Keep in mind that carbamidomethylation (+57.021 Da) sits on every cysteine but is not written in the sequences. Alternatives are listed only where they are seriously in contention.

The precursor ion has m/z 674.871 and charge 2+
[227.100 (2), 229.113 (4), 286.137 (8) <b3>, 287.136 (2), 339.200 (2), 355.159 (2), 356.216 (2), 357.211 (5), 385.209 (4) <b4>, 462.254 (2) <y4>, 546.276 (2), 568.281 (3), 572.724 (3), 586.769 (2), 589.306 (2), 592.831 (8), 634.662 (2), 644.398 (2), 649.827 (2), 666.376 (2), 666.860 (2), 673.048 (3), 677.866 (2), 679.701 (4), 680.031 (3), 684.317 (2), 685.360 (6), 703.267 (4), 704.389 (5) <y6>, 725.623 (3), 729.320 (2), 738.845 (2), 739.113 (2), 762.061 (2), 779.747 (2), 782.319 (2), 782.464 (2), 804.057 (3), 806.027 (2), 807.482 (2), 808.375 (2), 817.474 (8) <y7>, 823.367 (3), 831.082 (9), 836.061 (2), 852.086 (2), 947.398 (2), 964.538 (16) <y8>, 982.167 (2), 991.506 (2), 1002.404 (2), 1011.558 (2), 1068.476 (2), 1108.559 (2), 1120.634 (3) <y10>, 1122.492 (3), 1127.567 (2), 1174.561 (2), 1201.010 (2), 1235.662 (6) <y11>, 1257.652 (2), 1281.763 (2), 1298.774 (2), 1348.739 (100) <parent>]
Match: IDGVFIELVTDK
Confidence: confident
Monoisotopic mass: 1347.7286 Da
Share of listed intensity explained: 52%
Protein's organism: Cuniculiplasma divulgatum
Observed mass: 1347.727 Da

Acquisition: The sample was prepared from Cuniculiplasma divulgatum. Sample details: strain: S5 (JCM 30642T); material: cells; medium: modified DSMZ medium 88. Proteolysis was carried out with trypsin.